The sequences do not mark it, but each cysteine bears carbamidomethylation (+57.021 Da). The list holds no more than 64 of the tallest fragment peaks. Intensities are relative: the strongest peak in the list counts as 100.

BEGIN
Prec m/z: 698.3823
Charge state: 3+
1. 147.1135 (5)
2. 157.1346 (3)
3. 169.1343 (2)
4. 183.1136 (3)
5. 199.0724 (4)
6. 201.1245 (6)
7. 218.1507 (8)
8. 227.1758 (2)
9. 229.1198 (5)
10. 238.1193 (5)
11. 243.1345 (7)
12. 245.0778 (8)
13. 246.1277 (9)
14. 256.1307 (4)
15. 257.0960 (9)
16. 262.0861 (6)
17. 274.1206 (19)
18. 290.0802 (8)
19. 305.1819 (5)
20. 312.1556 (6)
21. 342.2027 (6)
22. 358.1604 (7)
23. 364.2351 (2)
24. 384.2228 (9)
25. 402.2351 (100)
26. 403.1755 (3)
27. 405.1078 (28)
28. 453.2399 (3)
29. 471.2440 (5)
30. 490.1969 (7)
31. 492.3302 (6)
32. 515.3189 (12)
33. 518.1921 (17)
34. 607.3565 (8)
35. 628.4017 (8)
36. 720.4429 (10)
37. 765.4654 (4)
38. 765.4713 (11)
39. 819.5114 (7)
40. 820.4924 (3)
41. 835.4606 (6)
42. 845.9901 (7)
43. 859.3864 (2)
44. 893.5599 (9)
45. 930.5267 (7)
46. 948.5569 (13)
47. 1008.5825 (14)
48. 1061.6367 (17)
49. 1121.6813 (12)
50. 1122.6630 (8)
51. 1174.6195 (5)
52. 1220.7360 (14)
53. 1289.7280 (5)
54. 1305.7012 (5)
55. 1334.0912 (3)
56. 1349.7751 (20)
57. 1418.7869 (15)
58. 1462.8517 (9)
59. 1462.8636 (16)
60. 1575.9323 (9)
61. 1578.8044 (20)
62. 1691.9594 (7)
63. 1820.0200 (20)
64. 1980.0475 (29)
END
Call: ICEDILEVLDKHLIPSAK
ID confidence: 0.99
Not ruled out: -
Monoisotopic mass: 2092.1238 Da
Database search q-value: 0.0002
From protein: 14-3-3 domain-containing protein (BJF96_g4740, A0A444S428)
Taxon: Verticillium dahliae
Fragment assignments: 147.1135 y1 | 201.1245 y2-NH3 | 218.1507 y2 | 227.1758 int. IL | 229.1198 int. DI | 238.1193 int. PSA-H2O | 243.1345 int. LE | 245.0778 int. ED | 246.1277 a2 | 256.1307 int. PSA | 262.0861 int. CE-CO | 274.1206 b2 | 290.0802 int. CE | 305.1819 y3 | 342.2027 int. DIL | 358.1604 int. EDI | 364.2351 int. HLI | 384.2228 y4-H2O | 402.2351 y4 | 405.1078 int. CED | 471.2440 int. EDIL | 490.1969 a4 | 492.3302 int. KHLI | 515.3189 y5 | 518.1921 b4 | 628.4017 y6 | 765.4654 y7 | 845.9901 y15(2+) | 893.5599 y8 | 1008.5825 y9 | 1121.6813 y10 | 1220.7360 y11 | 1349.7751 y12 | 1462.8636 y13 | 1575.9323 y14 | 1578.8044 b13 | 1820.0200 y16 | 1980.0475 y17

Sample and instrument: Organism of origin: Verticillium dahliae JR2. Recorded for this sample: strain: JR2; material: mycelium; medium: potato dextrose medium; time: 72 h growth; extract: GFP-Trap affinity pull-down. Proteins were subjected to digestion with trypsin. Spectra from Q Exactive HF. Multiply charged fragments may be listed at their singly charged m/z, since the data were charge-deconvoluted.